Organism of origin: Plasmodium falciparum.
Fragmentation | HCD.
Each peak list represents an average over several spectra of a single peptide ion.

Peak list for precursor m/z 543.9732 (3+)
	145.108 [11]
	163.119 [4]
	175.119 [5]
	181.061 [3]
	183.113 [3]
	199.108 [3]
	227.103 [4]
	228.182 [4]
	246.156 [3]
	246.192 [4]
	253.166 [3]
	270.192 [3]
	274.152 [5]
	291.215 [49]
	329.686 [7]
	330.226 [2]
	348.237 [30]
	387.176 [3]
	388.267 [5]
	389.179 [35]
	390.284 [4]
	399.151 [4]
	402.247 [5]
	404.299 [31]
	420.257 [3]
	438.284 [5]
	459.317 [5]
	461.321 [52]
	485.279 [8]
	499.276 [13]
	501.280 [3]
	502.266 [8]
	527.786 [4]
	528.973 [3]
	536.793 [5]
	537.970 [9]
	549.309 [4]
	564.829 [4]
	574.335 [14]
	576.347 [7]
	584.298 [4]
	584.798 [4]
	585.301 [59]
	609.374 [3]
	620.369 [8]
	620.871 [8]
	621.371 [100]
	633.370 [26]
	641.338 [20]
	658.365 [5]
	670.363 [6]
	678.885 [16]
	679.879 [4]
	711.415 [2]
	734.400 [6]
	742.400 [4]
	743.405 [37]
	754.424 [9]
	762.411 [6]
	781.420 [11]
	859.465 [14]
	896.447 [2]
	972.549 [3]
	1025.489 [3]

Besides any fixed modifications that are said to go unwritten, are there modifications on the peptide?
Yes, specifically an iTRAQ 4-plex tag on the N-terminus and an iTRAQ 4-plex tag on K12.

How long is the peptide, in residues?
Residues: 12.

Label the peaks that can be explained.
tag ion at 145.108, int. PE-CO at 199.108, int. PE at 227.103, a1+ at 246.156, int. LR at 270.192, b1+ at 274.152, y1+ at 291.215, b4++ at 329.686, y2-H2O+ at 330.226, y2+ at 348.237, b2+ at 389.179, int. PEGD at 399.151, y3+ at 461.321, b7++ at 499.276, b3+ at 502.266, b8++ at 527.786, precursor-H2O+++ at 537.970, y9++ at 564.829, y4+ at 576.347, b9++ at 585.301, y10++ at 621.371, y5+ at 633.370, b4-NH3+ at 641.338, b4+ at 658.365, y11++ at 678.885, b5-NH3+ at 754.424, y6+ at 762.411, y7+ at 859.465, y8+ at 972.549

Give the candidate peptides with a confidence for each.
(itraq4)-EDLRLPEGDLGK(itraq4) (confidence 99%)